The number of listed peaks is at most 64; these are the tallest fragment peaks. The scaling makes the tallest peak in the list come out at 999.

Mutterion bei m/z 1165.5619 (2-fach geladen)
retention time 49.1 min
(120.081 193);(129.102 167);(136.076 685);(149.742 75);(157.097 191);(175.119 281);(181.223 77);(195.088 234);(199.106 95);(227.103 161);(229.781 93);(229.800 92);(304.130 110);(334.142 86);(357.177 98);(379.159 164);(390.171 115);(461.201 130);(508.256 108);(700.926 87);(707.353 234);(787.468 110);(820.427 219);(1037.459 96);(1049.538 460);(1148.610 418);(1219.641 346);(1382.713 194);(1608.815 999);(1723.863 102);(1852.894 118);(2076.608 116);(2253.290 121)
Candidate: ASYGVEDPEYAVTQLAQTTMR
Confidence in the match: 0.90
Next best: none
PTMs: none; Elemental formula: C100H156N26O36S; Calculated monoisotopic mass: 2329.0896 Da; Explained intensity: 78%; Backbone bonds with an ion: 12 of 20; Organism: Homo sapiens; Measured neutral mass: 2329.109 Da
Ions assigned:
129.10	int. GV-28
136.08	Imm-Y
157.10	int. GV
175.12	y1
199.11	int. PE-28
227.10	int. PE
304.13	b3-18
334.14	int. TTM
379.16	b4
461.20	int. PEYA
508.26	y4
707.35	y6
820.43	y7
1049.54	y9
1148.61	y10
1219.64	y11
1382.71	y12
1608.82	y14
1723.86	y15
1852.89	y16

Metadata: Taxonomy: Homo sapiens. Conditions of this sample: strain: MDA-MB-468; material: cell lysate; extract: anti-Flag immunopurification, on-bead digest. The proteins underwent trypsin digestion. MS/MS on Q Exactive Plus, fragmentation by HCD.